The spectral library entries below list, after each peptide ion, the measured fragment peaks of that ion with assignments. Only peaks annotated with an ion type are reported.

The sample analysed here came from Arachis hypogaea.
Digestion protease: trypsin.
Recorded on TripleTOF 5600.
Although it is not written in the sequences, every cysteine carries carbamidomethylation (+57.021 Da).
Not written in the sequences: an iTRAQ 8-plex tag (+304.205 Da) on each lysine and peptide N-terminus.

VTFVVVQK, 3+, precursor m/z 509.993
305.2119:39(whole tag)  376.2824:9(a1)  404.2778:62(b1)
451.3157:71(y1)  477.3259:4(a2)  487.3165:68(b2-H2O)
505.3233:44(b2)  561.3608:20(y2-H2O)  562.3435:37(y2-NH3)
579.3790:22(y2)  624.4062:22(a3)  634.3796:30(b3-H2O)
652.3919:100(b3)  678.4348:16(y3)  751.4739:63(b4)
777.5014:12(y4)  850.5358:29(b5)
Estimated confidence: 99%

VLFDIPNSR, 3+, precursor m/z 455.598
112.0864:6(immonium R-NH3)  158.0931:21(y1-NH3)  175.1188:24(y1)
245.1254:14(y2-NH3)  262.1510:14(y2)  299.1370:10(int. PNS)
305.2112:33(whole tag)  359.1684:13(y3-NH3)  376.1934:22(y3)
376.2853:18(a1)  404.2793:100(b1)  473.2448:5(y4)
489.3657:4(a2)  517.3642:32(b2)  586.3366:33(y5)
664.4383:4(b3)  701.3664:17(y6)  779.4620:26(b4)
848.4183:4(y7)
Estimated confidence: 99%

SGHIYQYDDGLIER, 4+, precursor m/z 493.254
110.0710:100(immonium H)  136.0752:100(immonium Y)  175.1198:50(y1)
304.1584:17(y2)  305.2140:52(whole tag)  392.2390:31(b1)
417.2400:24(y3)  558.3271:9(a3)  568.2879:9(b7-H2O++)
586.3232:32(b3)  587.3558:15(y5)  671.4219:9(a4)
699.4146:13(b4)  702.3834:12(y6)  990.5414:11(b6)
Estimated confidence: 99%